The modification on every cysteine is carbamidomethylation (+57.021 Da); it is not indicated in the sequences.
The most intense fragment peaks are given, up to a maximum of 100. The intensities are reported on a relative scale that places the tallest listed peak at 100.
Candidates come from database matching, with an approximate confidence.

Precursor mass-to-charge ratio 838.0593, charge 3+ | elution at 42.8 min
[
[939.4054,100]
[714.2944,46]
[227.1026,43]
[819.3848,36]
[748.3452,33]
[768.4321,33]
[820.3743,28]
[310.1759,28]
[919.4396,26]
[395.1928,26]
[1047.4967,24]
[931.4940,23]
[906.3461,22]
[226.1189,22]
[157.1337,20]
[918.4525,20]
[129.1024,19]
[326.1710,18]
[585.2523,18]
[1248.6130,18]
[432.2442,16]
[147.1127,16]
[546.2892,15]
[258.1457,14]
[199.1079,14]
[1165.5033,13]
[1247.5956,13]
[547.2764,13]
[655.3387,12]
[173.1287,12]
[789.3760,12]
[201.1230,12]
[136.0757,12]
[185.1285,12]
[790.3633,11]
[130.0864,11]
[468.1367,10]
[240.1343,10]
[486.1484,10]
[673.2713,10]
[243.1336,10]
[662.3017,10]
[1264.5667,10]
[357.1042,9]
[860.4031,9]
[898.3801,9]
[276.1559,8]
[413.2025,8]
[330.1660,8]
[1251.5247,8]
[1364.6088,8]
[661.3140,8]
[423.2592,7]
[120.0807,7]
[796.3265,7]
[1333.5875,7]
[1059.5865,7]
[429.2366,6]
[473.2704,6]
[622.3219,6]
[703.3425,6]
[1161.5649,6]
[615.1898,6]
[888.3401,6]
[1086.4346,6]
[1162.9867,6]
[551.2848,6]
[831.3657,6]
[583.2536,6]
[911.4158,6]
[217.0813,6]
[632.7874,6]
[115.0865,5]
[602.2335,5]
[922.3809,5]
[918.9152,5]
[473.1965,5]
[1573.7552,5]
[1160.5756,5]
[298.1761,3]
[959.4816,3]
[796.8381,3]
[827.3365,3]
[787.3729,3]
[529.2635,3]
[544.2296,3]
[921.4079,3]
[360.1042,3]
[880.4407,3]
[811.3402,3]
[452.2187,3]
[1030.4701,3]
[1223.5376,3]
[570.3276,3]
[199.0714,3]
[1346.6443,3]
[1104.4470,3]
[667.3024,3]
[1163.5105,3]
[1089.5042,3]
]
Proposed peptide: [Acetyl]-ALEDDEPQPEVSLEVASDNGVEK 0.99
PTMs: acetylation on the N-terminus
Formula: C105H166N26O45
Precursor mass error: +2.4 ppm
Explained intensity: 21%
Cleavages seen: 11 of 22
Source protein: Interferon-inducible GTPase 5 (IRGC, Q6NXR0)
Location: 403-425
Organism: Homo sapiens
Annotated peaks: 129.1024 y1-18; 130.0864 y1-17; 147.1127 y1; 258.1457 y2-18; 276.1559 y2; 432.2442 y4; 529.2635 y5-17; 546.2892 y5; 661.3140 y6; 748.3452 y7; 819.3848 y8; 918.4525 y9; 922.3809 b8-18; 1030.4701 y10-17; 1047.4967 y10; 1160.5756 y11; 1247.5956 y12

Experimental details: Sample origin: Homo sapiens. The sample was digested using trypsin. Peptide fragmentation: HCD.